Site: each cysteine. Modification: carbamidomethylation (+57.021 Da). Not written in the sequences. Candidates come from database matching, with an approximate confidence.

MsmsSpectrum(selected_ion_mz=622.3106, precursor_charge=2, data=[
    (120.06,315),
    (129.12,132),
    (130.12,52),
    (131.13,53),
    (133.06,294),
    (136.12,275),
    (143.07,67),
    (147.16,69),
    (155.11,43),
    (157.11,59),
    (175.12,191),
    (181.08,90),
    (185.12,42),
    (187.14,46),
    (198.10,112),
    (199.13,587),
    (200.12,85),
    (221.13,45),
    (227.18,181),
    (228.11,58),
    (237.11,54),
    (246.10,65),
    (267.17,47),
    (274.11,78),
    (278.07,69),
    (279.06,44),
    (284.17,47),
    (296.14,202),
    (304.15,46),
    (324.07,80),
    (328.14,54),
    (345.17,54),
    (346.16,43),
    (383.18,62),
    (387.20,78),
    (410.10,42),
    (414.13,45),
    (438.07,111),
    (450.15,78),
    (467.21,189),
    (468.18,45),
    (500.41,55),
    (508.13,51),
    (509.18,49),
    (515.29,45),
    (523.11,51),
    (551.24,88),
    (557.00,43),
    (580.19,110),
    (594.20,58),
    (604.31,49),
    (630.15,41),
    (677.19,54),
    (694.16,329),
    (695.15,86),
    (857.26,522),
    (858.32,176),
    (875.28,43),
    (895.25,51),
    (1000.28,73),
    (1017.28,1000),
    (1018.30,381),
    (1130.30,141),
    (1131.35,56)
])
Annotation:
1017.28 → y7
199.13 → a2
857.26 → y6
1018.30 → y7 13C
694.16 → y5
136.12 → Y immonium
175.12 → y1
467.21 → y3
227.18 → b2
858.32 → y6 13C
1130.30 → y8
580.19 → y4
695.15 → y5 13C
387.20 → b3
450.15 → y3-NH3
1000.28 → y7-NH3
157.11 → y1-H2O
1131.35 → y8 13C
677.19 → y5-NH3
304.15 → y2
468.18 → y3 13C
Proposed sequence: LLCYNIYER (99%)
Elemental formula: C56H86N14O16S; Calculated mass: 1242.6067 Da; Neutral mass: 1242.607 Da

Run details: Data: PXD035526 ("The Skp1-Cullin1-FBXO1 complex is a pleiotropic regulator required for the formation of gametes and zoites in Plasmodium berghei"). Organism(s): Plasmodium berghei anka. Recorded for this sample: strain: ANKA; extract: anti-HA co-immunoprecipitation. Fragment tolerance: 0.5 m/z.